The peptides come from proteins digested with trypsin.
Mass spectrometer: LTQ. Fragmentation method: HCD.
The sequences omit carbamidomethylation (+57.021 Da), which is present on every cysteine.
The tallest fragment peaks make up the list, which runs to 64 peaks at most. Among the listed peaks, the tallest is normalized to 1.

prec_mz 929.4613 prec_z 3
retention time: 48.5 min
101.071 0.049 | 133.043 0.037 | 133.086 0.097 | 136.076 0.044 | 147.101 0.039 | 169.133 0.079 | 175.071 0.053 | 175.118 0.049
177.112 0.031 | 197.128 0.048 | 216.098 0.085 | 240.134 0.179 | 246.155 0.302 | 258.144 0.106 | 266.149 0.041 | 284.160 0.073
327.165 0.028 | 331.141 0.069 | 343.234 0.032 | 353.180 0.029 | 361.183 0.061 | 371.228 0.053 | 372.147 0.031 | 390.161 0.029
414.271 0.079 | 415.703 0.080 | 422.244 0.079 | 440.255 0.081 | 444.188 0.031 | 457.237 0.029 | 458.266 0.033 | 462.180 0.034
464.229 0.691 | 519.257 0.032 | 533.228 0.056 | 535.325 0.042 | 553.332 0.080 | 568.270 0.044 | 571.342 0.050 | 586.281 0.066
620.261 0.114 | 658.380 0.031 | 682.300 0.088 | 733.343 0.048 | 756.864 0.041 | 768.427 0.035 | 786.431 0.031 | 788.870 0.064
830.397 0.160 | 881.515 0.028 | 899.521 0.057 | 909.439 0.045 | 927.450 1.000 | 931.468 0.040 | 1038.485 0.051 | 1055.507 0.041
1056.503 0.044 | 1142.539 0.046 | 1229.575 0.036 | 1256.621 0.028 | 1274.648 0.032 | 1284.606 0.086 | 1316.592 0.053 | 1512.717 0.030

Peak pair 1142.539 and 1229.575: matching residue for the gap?
Gap: 87.036 | Match: serine (S) | Residue mass: 87.032

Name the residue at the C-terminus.
Arginine, written R.

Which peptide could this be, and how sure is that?
ASVLSLSQLQCSPVSSSQPPLSGDDAR - confident

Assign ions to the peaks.
101.071 (imm. Q) | 133.043 (imm. C(cam)) | 169.133 (int(PV-CO)) | 175.071 (int(SS)) | 175.118 (y(1)) | 197.128 (int(PV)) | 216.098 (int(SQ)) | 240.134 (b(3)-H2O) | 246.155 (y(2)) | 258.144 (b(3)) | 266.149 (int(SPV-H2O)) | 284.160 (int(SPV)) | 343.234 (a(4)) | 361.183 (y(3)) | 371.228 (b(4)) | 390.161 (int(SSSQ)) | 415.703 (y(8)++) | 444.188 (int(CSPV)) | 457.237 (int(SQLQ)) | 464.229 (y(9)++) | 519.257 (y(10)-H2O++) | 533.228 (y(5)) | 553.332 (b(6)-H2O) | 571.342 (b(6)) | 586.281 (int(PVSSSQ)) | 620.261 (y(6)) | 658.380 (b(7)) | 733.343 (y(7)) | 756.864 (y(15)++) | 768.427 (b(8)-H2O) | 786.431 (b(8)) | 830.397 (y(8)) | 881.515 (b(9)-H2O) | 899.521 (b(9)) | 909.439 (y(9)-H2O) | 927.450 (y(9)) | 1038.485 (y(10)-NH3) | 1055.507 (y(10)) | 1056.503 (y(10) iso1) | 1142.539 (y(11)) | 1229.575 (y(12)) | 1256.621 (b(12)-H2O) | 1274.648 (b(12)) | 1316.592 (y(13)) | 1512.717 (y(15))

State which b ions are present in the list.
b3, b4, b6, b7, b8, b9 and b12.

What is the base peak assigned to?
m/z 927.450 represents y(9), namely the last 9 residues (PPLSGDDAR), charge 1+.

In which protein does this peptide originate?
Probable pterin-4-alpha-carbinolamine dehydratase, chloroplastic (ATP1, Q9LU63), residues 94 to 120; it is shared, with other genes numbering 1.

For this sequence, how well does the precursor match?
The calculated m/z comes out at 929.4590, for an error of +2.5 ppm.